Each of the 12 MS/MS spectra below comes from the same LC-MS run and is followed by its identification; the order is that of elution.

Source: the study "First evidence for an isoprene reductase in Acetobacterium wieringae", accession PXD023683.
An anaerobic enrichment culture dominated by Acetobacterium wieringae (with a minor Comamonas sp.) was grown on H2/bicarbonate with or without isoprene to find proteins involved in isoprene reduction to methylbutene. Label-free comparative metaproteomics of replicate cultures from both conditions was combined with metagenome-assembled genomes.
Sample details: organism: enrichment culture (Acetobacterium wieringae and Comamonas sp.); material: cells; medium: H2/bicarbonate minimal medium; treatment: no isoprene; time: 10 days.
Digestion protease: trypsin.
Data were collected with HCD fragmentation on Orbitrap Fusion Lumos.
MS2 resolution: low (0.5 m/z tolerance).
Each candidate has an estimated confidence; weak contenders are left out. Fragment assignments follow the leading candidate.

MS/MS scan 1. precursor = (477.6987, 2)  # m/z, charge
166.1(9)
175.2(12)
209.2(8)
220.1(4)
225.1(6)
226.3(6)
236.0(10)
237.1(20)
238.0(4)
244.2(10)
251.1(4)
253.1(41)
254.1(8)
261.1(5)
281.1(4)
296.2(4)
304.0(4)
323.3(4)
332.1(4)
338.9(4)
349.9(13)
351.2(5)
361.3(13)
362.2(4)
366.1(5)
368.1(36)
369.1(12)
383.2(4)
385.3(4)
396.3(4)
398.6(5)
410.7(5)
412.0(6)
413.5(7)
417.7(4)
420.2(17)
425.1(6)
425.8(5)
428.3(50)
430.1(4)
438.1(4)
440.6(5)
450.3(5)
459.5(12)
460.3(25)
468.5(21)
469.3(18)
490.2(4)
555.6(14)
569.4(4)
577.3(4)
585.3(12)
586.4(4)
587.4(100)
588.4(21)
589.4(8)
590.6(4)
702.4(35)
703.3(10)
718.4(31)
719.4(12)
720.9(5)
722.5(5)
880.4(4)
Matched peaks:
175.2	y(1)
225.1	a(2)
253.1	b(2)
361.3	y(3)
362.2	y(3) isotope
368.1	b(3)
369.1	b(3) isotope
420.2	y(7)++
490.2	y(4)
569.4	y(5)-H2O
587.4	y(5)
588.4	y(5) isotope
702.4	y(6)
703.3	y(6) isotope
Possible identities:
1. DHDPEADR (prob. 0.99)
Modified residues: none
Backbone bonds with an ion: 6 of 7
Precursor neutral mass: 953.383 Da
Order not shown by the fragments: A6-D7

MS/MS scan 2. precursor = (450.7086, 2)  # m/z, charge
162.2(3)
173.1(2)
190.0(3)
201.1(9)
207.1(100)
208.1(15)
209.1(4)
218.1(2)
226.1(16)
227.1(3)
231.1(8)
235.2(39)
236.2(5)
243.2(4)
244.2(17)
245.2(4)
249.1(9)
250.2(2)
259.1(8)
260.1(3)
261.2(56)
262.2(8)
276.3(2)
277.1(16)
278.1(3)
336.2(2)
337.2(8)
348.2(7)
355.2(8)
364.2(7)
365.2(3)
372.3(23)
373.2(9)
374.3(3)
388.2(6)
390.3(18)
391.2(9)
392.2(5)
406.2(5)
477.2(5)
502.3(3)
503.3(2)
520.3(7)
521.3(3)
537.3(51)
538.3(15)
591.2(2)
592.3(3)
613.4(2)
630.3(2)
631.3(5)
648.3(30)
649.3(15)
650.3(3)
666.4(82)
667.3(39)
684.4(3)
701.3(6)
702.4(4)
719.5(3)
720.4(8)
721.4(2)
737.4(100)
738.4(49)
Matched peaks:
207.1	a(2)
235.2	b(2)
243.2	y(2)-H2O
244.2	y(2)-NH3
261.2	y(2)
336.2	a(3)
364.2	b(3)
372.3	y(3)-H2O
390.3	y(3)
520.3	y(4)-NH3
521.3	y(4)-NH3 isotope
537.3	y(4)
538.3	y(4) isotope
648.3	y(5)-H2O
666.4	y(5)
667.3	y(5) isotope
719.5	y(6)-H2O
720.4	y(6)-NH3
721.4	y(6)-NH3 isotope
737.4	y(6)
738.4	y(6) isotope
Possible identities:
1. YAEFENK (prob. 0.99)
Modified residues: none
Backbone bonds with an ion: 5 of 6
Precursor neutral mass: 899.403 Da
Order not shown by the fragments: N6-K7

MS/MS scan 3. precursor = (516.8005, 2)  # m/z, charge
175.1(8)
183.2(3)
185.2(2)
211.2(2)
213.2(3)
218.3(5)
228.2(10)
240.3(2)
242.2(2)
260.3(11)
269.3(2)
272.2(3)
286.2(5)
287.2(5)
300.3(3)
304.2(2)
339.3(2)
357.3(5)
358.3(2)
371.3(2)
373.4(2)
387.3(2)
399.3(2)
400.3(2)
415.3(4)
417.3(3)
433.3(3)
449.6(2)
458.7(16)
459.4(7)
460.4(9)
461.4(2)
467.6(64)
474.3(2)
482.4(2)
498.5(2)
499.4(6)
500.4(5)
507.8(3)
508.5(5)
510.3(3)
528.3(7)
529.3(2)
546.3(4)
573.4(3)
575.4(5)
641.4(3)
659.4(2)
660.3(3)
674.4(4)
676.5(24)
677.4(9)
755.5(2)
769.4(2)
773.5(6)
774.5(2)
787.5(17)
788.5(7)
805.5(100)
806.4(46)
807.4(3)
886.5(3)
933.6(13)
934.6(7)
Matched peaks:
211.2	b(2)-NH3
228.2	b(2)
242.2	y(2)-H2O
260.3	y(2)
339.3	b(3)-H2O
357.3	b(3)
358.3	b(3) isotope
373.4	y(3)
460.4	y(4)
461.4	y(4) isotope
467.6	y(8)++
573.4	b(5)
575.4	y(5)
660.3	b(6)
676.5	y(6)
677.4	y(6) isotope
755.5	b(7)-H2O
773.5	b(7)
774.5	b(7) isotope
787.5	y(7)-H2O
805.5	y(7)
806.4	y(7) isotope
886.5	b(8)
933.6	y(8)
934.6	y(8) isotope
Possible identities:
1. VKETDSILK (prob. 0.99)
Modified residues: none
Backbone bonds with an ion: 8 of 8
Precursor neutral mass: 1031.586 Da
Order not shown by the fragments: none

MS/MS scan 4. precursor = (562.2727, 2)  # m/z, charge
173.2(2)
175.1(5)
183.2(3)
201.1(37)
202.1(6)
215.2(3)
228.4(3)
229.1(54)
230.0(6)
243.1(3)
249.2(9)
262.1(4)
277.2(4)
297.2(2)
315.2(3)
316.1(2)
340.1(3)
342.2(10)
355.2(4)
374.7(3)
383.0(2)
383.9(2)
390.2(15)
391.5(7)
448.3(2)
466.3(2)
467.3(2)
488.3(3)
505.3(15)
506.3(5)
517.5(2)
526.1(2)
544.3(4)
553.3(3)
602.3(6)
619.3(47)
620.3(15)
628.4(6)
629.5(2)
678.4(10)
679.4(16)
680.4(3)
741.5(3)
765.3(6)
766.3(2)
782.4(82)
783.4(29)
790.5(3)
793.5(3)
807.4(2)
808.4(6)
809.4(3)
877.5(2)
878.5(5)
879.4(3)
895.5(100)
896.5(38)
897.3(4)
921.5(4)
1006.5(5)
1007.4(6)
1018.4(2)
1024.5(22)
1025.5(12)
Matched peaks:
175.1	y(1)
201.1	a(2)
229.1	b(2)
262.1	y(2)
342.2	b(3)
390.2	y(3)
448.3	y(7)++
505.3	y(4) or b(4)
553.3	precursor-H2O++
619.3	y(5)
620.3	y(5) isotope
765.3	y(6)-NH3
766.3	y(6)-NH3 isotope
782.4	y(6)
783.4	y(6) isotope
877.5	y(7)-H2O
878.5	y(7)-NH3
879.4	y(7)-NH3 isotope
895.5	y(7)
896.5	y(7) isotope
921.5	a(8)
1006.5	y(8)-H2O
1007.4	y(8)-NH3
1024.5	y(8)
1025.5	y(8) isotope
Possible identities:
1. VELYNDQSR (prob. 0.99)
Modified residues: none
Backbone bonds with an ion: 7 of 8
Precursor neutral mass: 1122.531 Da
Order not shown by the fragments: N5-D6

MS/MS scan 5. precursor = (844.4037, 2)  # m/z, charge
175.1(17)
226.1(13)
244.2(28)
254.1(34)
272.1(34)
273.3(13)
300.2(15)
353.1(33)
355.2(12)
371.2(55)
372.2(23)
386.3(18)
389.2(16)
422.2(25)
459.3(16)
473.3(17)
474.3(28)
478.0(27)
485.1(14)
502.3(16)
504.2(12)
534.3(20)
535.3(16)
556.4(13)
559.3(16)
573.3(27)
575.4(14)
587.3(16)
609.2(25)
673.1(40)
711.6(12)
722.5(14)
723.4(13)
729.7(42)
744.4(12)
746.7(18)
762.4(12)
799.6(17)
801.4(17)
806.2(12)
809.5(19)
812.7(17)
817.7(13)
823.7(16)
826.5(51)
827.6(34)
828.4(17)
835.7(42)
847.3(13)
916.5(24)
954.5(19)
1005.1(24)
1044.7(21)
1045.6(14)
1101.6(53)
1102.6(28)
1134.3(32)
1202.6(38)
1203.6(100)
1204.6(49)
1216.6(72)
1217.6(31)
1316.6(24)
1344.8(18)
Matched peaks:
175.1	y(1)
389.2	y(3)
504.2	y(4)
559.3	a(5)
575.4	y(5)
587.3	b(5)
673.1	y(13)++
722.5	y(6)
729.7	y(14)++
835.7	precursor-H2O++
916.5	y(8)
1044.7	y(10)
1045.6	y(10) isotope
1101.6	y(11)
1102.6	y(11) isotope
1216.6	y(12)
1217.6	y(12) isotope
1344.8	y(13)
Possible identities:
1. DDLKDGGAGHFADTIR (prob. 0.99)
Modified residues: none
Backbone bonds with an ion: 11 of 15
Precursor neutral mass: 1686.793 Da
Order not shown by the fragments: G7-A8, G9-H10, T14-I15

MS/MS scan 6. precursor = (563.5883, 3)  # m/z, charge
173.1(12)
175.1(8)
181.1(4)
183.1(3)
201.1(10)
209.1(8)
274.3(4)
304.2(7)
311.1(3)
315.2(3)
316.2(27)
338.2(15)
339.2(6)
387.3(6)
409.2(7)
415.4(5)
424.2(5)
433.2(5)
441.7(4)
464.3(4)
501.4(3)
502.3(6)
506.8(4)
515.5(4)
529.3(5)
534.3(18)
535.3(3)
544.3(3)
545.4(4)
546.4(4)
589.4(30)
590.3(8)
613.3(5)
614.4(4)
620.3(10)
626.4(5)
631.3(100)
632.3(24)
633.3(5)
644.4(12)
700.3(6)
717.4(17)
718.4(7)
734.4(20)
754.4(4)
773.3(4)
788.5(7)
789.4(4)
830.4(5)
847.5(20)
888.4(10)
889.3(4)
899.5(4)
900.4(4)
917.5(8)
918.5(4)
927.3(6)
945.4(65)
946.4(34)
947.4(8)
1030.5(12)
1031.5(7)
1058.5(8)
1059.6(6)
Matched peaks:
175.1	y(1)
304.2	y(2)
315.2	a(3)
316.2	y(5)++
387.3	b(6)++
433.2	y(3)
529.3	b(4)
534.3	y(4)
535.3	y(4) isotope
613.3	y(5)-H2O
626.4	b(5)-H2O
631.3	y(5)
632.3	y(5) isotope
644.4	b(5)
773.3	b(6)
888.4	b(7)
889.3	b(7) isotope
899.5	y(8)-NH3
927.3	b(8)-H2O
945.4	b(8)
946.4	b(8) isotope
1030.5	a(9)
1058.5	b(9)
1059.6	b(9) isotope
Possible identities:
1. ERGWDEDGIPTEER (prob. 0.99)
Modified residues: none
Backbone bonds with an ion: 10 of 13
Precursor neutral mass: 1687.743 Da
Order not shown by the fragments: E1-W4

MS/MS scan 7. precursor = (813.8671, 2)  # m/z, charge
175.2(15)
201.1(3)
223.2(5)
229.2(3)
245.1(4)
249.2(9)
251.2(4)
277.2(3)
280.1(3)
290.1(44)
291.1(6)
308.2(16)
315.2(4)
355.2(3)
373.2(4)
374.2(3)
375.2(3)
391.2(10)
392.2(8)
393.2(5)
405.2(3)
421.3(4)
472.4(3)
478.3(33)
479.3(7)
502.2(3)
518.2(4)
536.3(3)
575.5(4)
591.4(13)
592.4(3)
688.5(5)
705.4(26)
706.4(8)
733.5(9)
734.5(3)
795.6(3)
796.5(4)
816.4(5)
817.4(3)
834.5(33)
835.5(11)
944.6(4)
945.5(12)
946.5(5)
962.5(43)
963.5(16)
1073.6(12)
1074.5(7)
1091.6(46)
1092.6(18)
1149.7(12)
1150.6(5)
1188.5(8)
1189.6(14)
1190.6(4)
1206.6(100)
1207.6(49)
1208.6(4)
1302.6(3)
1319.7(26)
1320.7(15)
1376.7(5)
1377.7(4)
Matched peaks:
175.2	y(1)
280.1	a(3)
290.1	y(2)
308.2	b(3)
373.2	y(3)-H2O
391.2	y(3)
421.3	b(4)
478.3	y(4)
479.3	y(4) isotope
518.2	b(5)-H2O
536.3	b(5)
591.4	y(5)
592.4	y(5) isotope
705.4	y(6)
706.4	y(6) isotope
816.4	y(7)-H2O
834.5	y(7)
835.5	y(7) isotope
944.6	y(8)-H2O
945.5	y(8)-NH3
946.5	y(8)-NH3 isotope
962.5	y(8)
963.5	y(8) isotope
1073.6	y(9)-H2O
1091.6	y(9)
1092.6	y(9) isotope
1149.7	b(10)
1150.6	b(10) isotope
1188.5	y(10)-H2O
1189.6	y(10)-NH3
1190.6	y(10)-NH3 isotope
1206.6	y(10)
1207.6	y(10) isotope
1302.6	y(11)-NH3
1319.7	y(11)
1320.7	y(11) isotope
Possible identities:
1. GSYLDEQENLSTDR (prob. 0.99)
Modified residues: none
Backbone bonds with an ion: 11 of 13
Precursor neutral mass: 1625.720 Da
Order not shown by the fragments: G1-Y3

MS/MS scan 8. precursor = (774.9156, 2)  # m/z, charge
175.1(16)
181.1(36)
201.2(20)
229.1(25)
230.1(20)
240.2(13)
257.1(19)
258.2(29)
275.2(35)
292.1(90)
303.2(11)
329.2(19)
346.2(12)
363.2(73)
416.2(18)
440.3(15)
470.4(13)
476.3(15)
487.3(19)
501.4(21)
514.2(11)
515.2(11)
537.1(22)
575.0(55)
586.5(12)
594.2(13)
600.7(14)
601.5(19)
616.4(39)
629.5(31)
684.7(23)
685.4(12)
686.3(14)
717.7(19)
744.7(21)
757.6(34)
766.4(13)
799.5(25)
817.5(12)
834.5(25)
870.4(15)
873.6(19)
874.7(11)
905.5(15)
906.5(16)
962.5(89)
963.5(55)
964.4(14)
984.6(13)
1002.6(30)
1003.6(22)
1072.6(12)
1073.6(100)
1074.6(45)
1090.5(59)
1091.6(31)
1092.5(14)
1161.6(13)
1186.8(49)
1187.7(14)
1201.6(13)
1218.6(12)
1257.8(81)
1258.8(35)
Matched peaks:
257.1	y(2)-H2O
258.2	y(2)-NH3
275.2	y(2) or b(2)-NH3
292.1	b(2)
346.2	b(3)-NH3
363.2	b(3)
476.3	b(4)
501.4	y(4)
594.2	y(10)++
616.4	y(5)
629.5	y(11)++
744.7	y(6)
873.6	y(7)
874.7	y(7) isotope
905.5	a(8)
984.6	y(8)-H2O
1002.6	y(8)
1003.6	y(8) isotope
1073.6	y(9)
1074.6	y(9) isotope
1161.6	b(10)
1186.8	y(10)
1187.7	y(10) isotope
1257.8	y(11)
1258.8	y(11) isotope
Possible identities:
1. YQALAEEKDLLQK (prob. 0.99)
Modified residues: none
Backbone bonds with an ion: 9 of 12
Precursor neutral mass: 1547.817 Da
Order not shown by the fragments: Y1-Q2, L11-K13

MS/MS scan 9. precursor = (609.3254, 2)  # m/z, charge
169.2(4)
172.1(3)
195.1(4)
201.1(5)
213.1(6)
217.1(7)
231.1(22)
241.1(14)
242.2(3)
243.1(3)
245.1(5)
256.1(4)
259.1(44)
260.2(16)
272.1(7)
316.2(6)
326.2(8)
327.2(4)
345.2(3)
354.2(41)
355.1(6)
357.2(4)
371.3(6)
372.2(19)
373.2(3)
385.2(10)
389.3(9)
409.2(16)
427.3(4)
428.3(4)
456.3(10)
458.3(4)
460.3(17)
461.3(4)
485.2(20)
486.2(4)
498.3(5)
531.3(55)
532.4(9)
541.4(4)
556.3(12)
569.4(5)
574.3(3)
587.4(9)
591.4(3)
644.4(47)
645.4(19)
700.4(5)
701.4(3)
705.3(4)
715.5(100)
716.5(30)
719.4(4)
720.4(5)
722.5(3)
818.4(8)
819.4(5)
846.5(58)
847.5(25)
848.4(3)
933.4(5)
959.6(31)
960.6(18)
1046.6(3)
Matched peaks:
231.1	a(2)
241.1	b(2)-H2O
259.1	b(2)
260.2	y(2)
354.2	b(3)-H2O
371.3	y(3)-H2O
372.2	b(3)
373.2	b(3) isotope
389.3	y(3)
460.3	y(4)
461.3	y(4) isotope
485.2	b(4)-H2O
531.3	y(5)
532.4	y(5) isotope
556.3	b(5)-H2O
574.3	b(5)
644.4	y(6)
645.4	y(6) isotope
715.5	y(7)
716.5	y(7) isotope
846.5	y(8)
847.5	y(8) isotope
959.6	y(9)
960.6	y(9) isotope
Possible identities:
1. EELMAIAAELK (prob. 0.99)
Modified residues: none
Backbone bonds with an ion: 8 of 10
Precursor neutral mass: 1216.636 Da
Order not shown by the fragments: L10-K11

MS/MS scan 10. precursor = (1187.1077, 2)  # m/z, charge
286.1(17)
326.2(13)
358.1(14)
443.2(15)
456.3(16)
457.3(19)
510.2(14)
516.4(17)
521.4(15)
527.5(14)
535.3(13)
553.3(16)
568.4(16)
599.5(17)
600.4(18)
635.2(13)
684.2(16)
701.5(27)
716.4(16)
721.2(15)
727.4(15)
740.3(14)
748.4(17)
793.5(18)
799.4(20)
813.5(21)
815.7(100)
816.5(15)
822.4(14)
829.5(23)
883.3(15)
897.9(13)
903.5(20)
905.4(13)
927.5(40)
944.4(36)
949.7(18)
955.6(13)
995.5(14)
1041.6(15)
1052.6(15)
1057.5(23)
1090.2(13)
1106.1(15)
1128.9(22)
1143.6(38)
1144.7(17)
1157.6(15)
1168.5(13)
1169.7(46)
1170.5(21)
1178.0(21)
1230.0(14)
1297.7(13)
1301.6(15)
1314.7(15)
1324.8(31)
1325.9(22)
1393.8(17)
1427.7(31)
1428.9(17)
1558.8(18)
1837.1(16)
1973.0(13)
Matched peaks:
286.1	b(3)
516.4	y(4)
701.5	y(6)
829.5	y(7)
927.5	y(8)-NH3
944.4	y(8)
1041.6	b(10)-H2O
1057.5	y(9)
1169.7	b(11)-H2O or y(10)-NH3
1178.0	precursor-H2O++
1297.7	y(11)-NH3
1314.7	y(11)
1427.7	y(12)
1558.8	y(13)
Possible identities:
1. TLAVSTNQMLQEIDQANQQIK (prob. 0.90)
Modified residues: none
Backbone bonds with an ion: 9 of 20
Precursor neutral mass: 2372.201 Da
Order not shown by the fragments: T1-A3, V4-Q8, Q11-E12, A16-N17, Q18-K21

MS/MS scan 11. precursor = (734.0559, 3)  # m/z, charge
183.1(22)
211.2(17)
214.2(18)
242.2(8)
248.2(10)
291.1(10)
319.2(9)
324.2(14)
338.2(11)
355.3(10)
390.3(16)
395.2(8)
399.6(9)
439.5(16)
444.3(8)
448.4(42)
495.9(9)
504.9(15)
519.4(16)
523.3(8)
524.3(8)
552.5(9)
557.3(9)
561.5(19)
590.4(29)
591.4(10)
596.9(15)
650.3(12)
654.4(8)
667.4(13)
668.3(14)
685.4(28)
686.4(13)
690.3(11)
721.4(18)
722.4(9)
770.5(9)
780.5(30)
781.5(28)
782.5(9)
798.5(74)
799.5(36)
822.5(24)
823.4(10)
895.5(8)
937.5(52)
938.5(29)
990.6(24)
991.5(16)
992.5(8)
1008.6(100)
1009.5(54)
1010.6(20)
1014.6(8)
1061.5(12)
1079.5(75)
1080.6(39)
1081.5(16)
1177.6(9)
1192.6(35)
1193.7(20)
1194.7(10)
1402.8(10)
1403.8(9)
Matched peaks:
214.2	a(2)
242.2	b(2)
248.2	y(2)
319.2	y(3)
338.2	b(3)-NH3
355.3	b(3)
390.3	y(4)
448.4	b(9)++
504.9	y(10)++ or b(10)++
519.4	y(5)
523.3	b(5)-H2O
524.3	b(5)-NH3
552.5	b(11)-H2O++
561.5	b(11)++
590.4	y(6)
591.4	y(6) isotope
596.9	y(12)++ or b(12)++
667.4	b(7)-H2O
685.4	b(7)
686.4	b(7) isotope
721.4	y(7)
722.4	y(7) isotope
780.5	b(8)-H2O
798.5	b(8)
799.5	b(8) isotope
822.5	y(8)
823.4	y(8) isotope
895.5	b(9)
937.5	y(9)
938.5	y(9) isotope
990.6	b(10)-H2O
1008.6	y(10) or b(10)
1061.5	y(11)-H2O
1079.5	y(11)
1080.6	y(11) isotope
1192.6	y(12)
1193.7	y(12) isotope
1402.8	y(14)
1403.8	y(14) isotope
Possible identities:
1. QILADSGLPIIAADTMAEAATK (prob. 0.99)
Modified residues: none
Backbone bonds with an ion: 15 of 21
Precursor neutral mass: 2199.146 Da
Order not shown by the fragments: Q1-I2, A4-G7, T21-K22

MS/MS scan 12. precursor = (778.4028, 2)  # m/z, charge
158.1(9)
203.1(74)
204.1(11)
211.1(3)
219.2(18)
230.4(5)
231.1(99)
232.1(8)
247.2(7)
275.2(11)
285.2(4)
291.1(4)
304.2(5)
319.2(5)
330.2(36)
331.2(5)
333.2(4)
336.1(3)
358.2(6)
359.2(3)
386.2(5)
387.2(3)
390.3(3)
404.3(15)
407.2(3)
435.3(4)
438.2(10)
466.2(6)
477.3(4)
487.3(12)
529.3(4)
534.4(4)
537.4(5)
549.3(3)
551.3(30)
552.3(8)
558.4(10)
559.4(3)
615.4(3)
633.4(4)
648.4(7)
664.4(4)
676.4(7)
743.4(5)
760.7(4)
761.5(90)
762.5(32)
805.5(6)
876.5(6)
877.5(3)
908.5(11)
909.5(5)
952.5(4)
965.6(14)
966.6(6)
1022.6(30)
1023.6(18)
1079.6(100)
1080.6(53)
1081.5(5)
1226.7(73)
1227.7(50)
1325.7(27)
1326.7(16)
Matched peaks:
203.1	a(2)
204.1	y(2)
231.1	b(2)
275.2	y(3)
330.2	b(3)
386.2	y(4)-H2O
404.3	y(4)
477.3	b(4)
551.3	y(5)
552.3	y(5) isotope
648.4	b(7)
664.4	y(6)
743.4	y(7)-H2O
761.5	y(7)
762.5	y(7) isotope
908.5	y(8)
909.5	y(8) isotope
965.6	y(9)
966.6	y(9) isotope
1022.6	y(10)
1023.6	y(10) isotope
1079.6	y(11)
1080.6	y(11) isotope
1226.7	y(12)
1227.7	y(12) isotope
1325.7	y(13)
1326.7	y(13) isotope
Possible identities:
1. MVVFGGGFPIFEAGK (prob. 0.99)
Modified residues: none
Backbone bonds with an ion: 12 of 14
Precursor neutral mass: 1554.791 Da
Order not shown by the fragments: M1-V2, G14-K15